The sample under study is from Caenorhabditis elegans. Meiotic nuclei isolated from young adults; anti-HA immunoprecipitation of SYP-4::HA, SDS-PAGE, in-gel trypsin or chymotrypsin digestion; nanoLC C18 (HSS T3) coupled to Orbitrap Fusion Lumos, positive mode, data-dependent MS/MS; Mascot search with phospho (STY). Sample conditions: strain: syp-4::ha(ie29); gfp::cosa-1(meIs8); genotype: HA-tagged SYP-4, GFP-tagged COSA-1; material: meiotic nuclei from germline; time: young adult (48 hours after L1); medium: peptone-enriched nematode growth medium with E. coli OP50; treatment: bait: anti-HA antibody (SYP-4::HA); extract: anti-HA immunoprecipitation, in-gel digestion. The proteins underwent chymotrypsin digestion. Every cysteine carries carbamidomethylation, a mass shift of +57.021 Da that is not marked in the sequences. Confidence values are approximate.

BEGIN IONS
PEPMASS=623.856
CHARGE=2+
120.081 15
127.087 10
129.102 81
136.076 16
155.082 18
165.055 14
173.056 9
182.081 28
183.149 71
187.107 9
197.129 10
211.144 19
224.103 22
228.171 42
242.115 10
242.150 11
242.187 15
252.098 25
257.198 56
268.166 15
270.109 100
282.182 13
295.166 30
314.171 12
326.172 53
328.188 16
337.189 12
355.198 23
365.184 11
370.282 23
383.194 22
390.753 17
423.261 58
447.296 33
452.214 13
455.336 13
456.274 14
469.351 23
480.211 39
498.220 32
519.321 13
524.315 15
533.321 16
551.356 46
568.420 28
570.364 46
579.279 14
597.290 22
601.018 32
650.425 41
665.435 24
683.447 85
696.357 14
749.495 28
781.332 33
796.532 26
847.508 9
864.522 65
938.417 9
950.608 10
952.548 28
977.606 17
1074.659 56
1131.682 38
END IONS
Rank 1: DGPLDVVKKLY 99%
Elemental formula: C58H95N13O17 | Calculated mass: 1245.6969 Da | Bonds covered: 10 of 10 | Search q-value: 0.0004 | Protein match: Protein dif-1 (dif-1, Q27257) | Protein's organism: Caenorhabditis elegans | Neutral mass: 1245.697 Da
Labelled peaks: internal GP-CO 127.09, Imm-Y 136.08, internal GP 155.08, b2 173.06, y1 182.08, internal PL-CO 183.15, internal PL 211.14, internal VK 228.17, a3 242.12, internal KL 242.19, b3-H2O 252.10, internal KK 257.20, internal GPL 268.17, b3 270.11, y2 295.17, internal DVV 314.17, internal PLD 326.17, internal LDV 328.19, a4 355.20, b4-H2O 365.18, internal KKL 370.28, b4 383.19, y3 423.26, internal VVKK 455.34, internal VKKL 469.35, b5-H2O 480.21, b5 498.22, b10-H2O^2+ 524.32, b10^2+ 533.32, y4 551.36, b6-H2O 579.28, b6 597.29, y5 650.43, b7 696.36, y6 749.50, y7 864.52, b9 952.55, y8 977.61, y9 1074.66, y10 1131.68